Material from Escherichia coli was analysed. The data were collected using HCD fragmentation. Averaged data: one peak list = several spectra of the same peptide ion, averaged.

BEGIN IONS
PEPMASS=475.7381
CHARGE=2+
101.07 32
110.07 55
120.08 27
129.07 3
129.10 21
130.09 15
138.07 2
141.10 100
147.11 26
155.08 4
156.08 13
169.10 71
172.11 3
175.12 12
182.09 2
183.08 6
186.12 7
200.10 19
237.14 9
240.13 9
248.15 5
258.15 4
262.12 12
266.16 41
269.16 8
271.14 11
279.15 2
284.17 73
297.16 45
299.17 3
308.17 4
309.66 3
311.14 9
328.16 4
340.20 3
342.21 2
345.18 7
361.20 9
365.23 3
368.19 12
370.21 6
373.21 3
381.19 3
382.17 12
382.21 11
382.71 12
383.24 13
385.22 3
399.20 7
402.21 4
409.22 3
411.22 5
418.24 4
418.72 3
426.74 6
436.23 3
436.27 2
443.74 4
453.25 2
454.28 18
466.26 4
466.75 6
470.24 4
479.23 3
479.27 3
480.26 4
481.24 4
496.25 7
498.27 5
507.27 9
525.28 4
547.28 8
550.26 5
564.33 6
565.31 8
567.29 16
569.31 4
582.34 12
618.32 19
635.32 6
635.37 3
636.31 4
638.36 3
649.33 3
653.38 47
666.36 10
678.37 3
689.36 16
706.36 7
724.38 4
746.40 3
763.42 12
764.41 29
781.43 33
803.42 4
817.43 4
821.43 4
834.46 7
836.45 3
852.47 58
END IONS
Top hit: GGFAAEKDR
ID confidence: 90%
Also possible: none close
PTMs: none; Calculated mass: 949.4617 Da; Intensity explained: 9%; Bond coverage: 6 of 8; Order not shown by the fragments: K7-D8
Peak labels:
175.12 y1
418.24 y3
547.28 y4
618.32 y5
309.66 y5++
689.36 y6
345.18 y6++
418.72 y7++
262.12 b3
120.08 imm F